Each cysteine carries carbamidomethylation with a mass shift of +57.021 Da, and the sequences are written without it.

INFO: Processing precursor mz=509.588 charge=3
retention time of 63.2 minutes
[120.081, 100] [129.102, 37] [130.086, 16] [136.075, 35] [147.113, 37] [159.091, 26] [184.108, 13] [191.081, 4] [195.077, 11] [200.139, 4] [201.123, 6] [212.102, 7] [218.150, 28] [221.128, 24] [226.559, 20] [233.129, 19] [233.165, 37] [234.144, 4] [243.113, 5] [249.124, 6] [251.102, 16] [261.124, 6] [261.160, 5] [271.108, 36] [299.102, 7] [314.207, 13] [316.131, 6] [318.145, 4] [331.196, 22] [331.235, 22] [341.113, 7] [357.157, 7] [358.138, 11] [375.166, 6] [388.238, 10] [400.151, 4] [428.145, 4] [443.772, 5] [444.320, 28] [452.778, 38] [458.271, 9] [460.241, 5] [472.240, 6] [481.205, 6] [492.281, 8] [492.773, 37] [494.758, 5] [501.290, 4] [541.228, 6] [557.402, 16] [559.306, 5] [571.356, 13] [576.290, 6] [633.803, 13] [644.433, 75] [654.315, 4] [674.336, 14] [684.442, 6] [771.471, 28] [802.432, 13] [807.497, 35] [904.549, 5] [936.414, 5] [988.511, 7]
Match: FIDYWKDVEPSK
Confidence in the match: 0.99
PTMs: none
Formula: C73H103N15O21
Bond coverage: 10 of 11
Source protein: Vitamin B12-dependent ribonucleotide reductase (Ferpe_0850, H9UBS3)
Location: 11-22
Order not shown by the fragments: F1-I2
Ion assignments: 147.113 y1 +K, 234.144 y2 +S, 331.196 y3 +P, 460.241 y4 +E, 559.306 y5 +V, 674.336 y6 +D, 802.432 y7 +K, 988.511 y8 +W, 494.758 y8++, 576.290 y9++ +Y, 633.803 y10++ +D, 261.160 b2 +FI, 129.102 y1-H2O, 130.086 y1-NH3, 233.165 a2, 472.240 internal KDVE, 120.081 F immonium, 136.075 Y immonium, 159.091 W immonium
Looks chimeric with: NPYSILLAK, 2+, precursor 509.80. Ions: 212.102 b2, 218.150 y2, 331.235 y3, 375.166 b3, 444.320 y4, 557.402 y5, 644.433 y6, 807.497 y7, 904.549 y8

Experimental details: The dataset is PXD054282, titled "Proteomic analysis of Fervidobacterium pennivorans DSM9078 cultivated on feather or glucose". The sample derives from Fervidobacterium pennivorans DSM 9078. Sample details: strain: DSM 9078; genome: CP003260. The digestion used trypsin. What were the spectra measured on? Orbitrap Exploris 480.